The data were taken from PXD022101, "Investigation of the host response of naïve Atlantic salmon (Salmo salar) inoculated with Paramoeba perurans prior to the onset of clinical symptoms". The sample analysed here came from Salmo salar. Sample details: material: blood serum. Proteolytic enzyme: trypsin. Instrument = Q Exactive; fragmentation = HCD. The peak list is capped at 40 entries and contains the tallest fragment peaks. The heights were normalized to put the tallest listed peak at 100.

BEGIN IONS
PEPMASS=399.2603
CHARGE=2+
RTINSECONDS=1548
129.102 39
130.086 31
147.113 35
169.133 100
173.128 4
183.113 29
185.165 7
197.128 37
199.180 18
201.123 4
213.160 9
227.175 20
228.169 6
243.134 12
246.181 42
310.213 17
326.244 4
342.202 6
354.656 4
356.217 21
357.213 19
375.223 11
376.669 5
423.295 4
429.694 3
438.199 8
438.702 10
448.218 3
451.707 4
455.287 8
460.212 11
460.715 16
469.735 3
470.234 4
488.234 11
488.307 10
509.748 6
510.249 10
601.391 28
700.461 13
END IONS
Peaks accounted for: 147.113 = y1 +K, 246.181 = y2 +V, 375.223 = y3 +E, 488.307 = y4 +I, 601.391 = y5 +L, 700.461 = y6 +V, 197.128 = b2 +PV, 310.213 = b3 +L, 423.295 = b4 +I, 129.102 = y1-H2O, 130.086 = y1-NH3, 228.169 = y2-H2O, 357.213 = y3-H2O, 169.133 = a2, 185.165 = internal VL-CO, 199.180 = internal LI-CO, 213.160 = internal VL, 227.175 = internal LI, 243.134 = internal IE, 326.244 = internal VLI, 342.202 = internal IEV, 356.217 = internal LIE, 455.287 = internal VLIE
Leading candidate: PVLIEVK
Match confidence: secure, 99%
PTMs: none
Chemical formula: C38H68N8O10
Error: +0.3 ppm
Explained intensity: 78%
Backbone bonds with an ion: 6 of 6
Protein: EGF-like domain-containing protein (LOC106606371, A0A1S3S0Q1)
Organism: Salmo salar
Neutral mass: 796.506 Da
Peptide ends: one end was not made by the enzyme
Residues whose order the peaks leave open: none